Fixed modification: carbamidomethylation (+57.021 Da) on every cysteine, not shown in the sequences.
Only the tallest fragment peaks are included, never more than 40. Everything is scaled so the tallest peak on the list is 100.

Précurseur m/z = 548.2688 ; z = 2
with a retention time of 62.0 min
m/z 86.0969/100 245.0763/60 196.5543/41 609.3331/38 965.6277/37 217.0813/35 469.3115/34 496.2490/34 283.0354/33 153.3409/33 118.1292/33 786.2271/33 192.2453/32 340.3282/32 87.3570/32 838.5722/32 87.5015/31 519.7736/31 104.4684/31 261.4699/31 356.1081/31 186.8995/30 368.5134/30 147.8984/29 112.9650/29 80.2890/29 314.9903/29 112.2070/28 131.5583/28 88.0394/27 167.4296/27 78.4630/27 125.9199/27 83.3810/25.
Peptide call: EDELLASYR 90%
Modified residues: none | Chemical formula: C47H74N12O18 | Monoisotopic mass: 1094.5244 Da | Intensity explained: 28% | Bond coverage: 3 of 8 | Protein match: Prothrombin (f2, A0A671UFW5) | Protein's organism: Sparus aurata | Measured neutral mass: 1094.523 Da
Fragment assignments: 496.2490 is y4, 609.3331 is y5 +L, 245.0763 is b2 +ED, 356.1081 is b3-H2O, 217.0813 is a2, 86.0969 is imm. L/I, 88.0394 is imm. D

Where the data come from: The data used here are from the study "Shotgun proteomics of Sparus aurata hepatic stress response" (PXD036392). Taxon: Sparus aurata. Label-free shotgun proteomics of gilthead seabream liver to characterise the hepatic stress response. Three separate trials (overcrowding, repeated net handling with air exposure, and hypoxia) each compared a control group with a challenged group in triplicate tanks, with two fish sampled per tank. Conditions of this sample: material: liver; trial: net handling; time: 45 days. Proteins were digested with trypsin. Recorded on Q Exactive.